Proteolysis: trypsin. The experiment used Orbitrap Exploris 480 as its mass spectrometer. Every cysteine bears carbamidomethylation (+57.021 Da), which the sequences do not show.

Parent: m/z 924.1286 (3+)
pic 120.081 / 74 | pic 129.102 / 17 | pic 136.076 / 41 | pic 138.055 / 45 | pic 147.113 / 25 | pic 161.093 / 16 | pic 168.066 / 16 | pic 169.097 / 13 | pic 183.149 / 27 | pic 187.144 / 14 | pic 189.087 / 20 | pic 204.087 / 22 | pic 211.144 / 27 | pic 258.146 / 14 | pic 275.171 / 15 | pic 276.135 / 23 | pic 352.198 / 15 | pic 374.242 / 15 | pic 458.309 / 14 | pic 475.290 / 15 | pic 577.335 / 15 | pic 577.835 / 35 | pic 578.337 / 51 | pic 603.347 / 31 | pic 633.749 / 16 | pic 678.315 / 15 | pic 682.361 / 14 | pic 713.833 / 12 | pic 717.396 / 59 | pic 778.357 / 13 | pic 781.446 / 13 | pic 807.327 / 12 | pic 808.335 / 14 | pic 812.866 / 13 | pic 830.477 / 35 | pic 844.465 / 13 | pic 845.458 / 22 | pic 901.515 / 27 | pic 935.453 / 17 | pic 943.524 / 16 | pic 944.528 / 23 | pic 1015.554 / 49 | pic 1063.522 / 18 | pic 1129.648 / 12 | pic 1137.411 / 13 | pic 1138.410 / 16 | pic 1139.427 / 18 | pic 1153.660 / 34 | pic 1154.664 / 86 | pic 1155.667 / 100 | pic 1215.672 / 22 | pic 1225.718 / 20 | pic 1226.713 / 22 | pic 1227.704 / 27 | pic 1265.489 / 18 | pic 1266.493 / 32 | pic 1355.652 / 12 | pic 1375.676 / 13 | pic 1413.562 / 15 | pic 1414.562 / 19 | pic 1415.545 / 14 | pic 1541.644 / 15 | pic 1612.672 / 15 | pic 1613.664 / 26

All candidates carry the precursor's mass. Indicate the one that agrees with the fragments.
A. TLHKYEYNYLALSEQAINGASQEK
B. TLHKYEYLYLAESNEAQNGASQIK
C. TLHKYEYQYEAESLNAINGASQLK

C fits best.

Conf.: near certain
Annotation: {"717.396": "y7", "1015.554": "y10", "136.076": "imm Y", "830.477": "y8", "603.347": "y6", "901.515": "y9", "147.113": "y1", "1215.672": "y12", "1063.522": "b8", "129.102": "y1-H2O", "935.453": "b7", "678.315": "b10(2+)", "475.290": "y4", "352.198": "b3", "187.144": "a2", "778.357": "b12(2+)", "812.866": "b13-H2O(2+)", "1355.652": "b10", "713.833": "b11(2+)"}